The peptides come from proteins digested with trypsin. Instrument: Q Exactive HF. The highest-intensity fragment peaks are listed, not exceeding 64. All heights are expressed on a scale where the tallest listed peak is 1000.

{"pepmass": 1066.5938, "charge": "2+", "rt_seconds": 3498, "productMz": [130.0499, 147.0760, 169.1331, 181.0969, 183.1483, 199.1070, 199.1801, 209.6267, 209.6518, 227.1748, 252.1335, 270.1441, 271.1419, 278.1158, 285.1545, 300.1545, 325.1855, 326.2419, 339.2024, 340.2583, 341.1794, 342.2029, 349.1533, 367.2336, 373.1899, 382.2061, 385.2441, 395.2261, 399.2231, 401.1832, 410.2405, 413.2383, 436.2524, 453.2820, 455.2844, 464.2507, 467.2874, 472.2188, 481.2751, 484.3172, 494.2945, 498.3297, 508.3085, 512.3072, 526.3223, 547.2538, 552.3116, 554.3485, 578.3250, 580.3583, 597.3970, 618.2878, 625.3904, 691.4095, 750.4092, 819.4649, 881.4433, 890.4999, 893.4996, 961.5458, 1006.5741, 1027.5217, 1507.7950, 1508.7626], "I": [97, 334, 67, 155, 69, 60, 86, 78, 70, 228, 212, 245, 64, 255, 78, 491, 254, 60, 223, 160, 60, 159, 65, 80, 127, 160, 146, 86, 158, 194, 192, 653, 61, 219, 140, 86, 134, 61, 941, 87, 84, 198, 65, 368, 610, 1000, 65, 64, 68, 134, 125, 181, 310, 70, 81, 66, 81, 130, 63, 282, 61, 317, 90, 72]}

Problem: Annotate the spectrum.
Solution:
mz,ion
130.0499,y1-NH3
147.0760,y1
252.1335,int APT-H2O
270.1441,int APT
271.1419,int QAA
278.1158,y2
285.1545,int VQG
300.1545,b3
325.1855,int PVQ
326.2419,int LLV
339.2024,int PIQ
340.2583,int LLL
341.1794,int AAPT
342.2029,int DLL
349.1533,y3
367.2336,int GVPI
382.2061,int PVQG
385.2441,a4
395.2261,b4-H2O
401.1832,int PTAM
410.2405,int PIQA
413.2383,b4
455.2844,int DLLL
481.2751,int PVQGV
498.3297,a5
508.3085,b5-H2O
526.3223,b5
547.2538,y5
578.3250,int PVQGVP
597.3970,a6
618.2878,y6
625.3904,b6
1027.5217,y10
1507.7950,y15

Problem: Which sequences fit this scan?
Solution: ADLLLVPVQGVPIQAAPTAMQ, probability 0.99

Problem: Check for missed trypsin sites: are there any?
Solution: None.

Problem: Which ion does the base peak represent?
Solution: mz=547.2538; ion=y5; description=the last 5 residues (PTAMQ), charge 1+

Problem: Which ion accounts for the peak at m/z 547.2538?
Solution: m/z: 547.2538 | Ion: y5 | Description: the last 5 residues (PTAMQ), charge 1+